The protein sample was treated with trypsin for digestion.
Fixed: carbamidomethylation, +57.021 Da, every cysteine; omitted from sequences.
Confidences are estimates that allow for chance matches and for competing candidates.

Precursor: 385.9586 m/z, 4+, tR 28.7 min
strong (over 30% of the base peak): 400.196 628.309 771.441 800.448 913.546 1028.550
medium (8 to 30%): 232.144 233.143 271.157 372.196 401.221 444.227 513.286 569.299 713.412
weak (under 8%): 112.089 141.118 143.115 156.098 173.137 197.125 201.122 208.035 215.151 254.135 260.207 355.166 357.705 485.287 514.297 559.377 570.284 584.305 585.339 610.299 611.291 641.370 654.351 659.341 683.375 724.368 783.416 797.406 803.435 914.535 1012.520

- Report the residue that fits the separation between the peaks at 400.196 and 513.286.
  Taking the difference yields 113.090, in agreement with leucine or isoleucine (L/I), residue mass 113.084.

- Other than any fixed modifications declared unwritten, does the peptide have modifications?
  No, none to report.

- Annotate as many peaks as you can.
  232.144: y(2), 444.227: y(4), 713.412: y(6), 800.448: y(7), 913.546: y(8), 1028.550: y(9), 271.157: b(3), 400.196: b(4), 513.286: b(5), 628.309: b(6), 783.416: y(7)-17, 610.299: b(6)-18, 611.291: b(6)-17, 724.368: b(7)-17, 485.287: a(5), 112.089: immonium R-17

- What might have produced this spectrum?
  #1 RGGELDISLRPDGR 99%

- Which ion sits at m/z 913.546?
  The peak at m/z 913.546 is y(8): the last 8 residues (ISLRPDGR), charge 1+.

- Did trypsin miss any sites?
  Yes; the enzyme missed 1, after R1.

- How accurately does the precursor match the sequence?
  The calculated value is m/z 385.9602, and the resulting error is -4.2 ppm.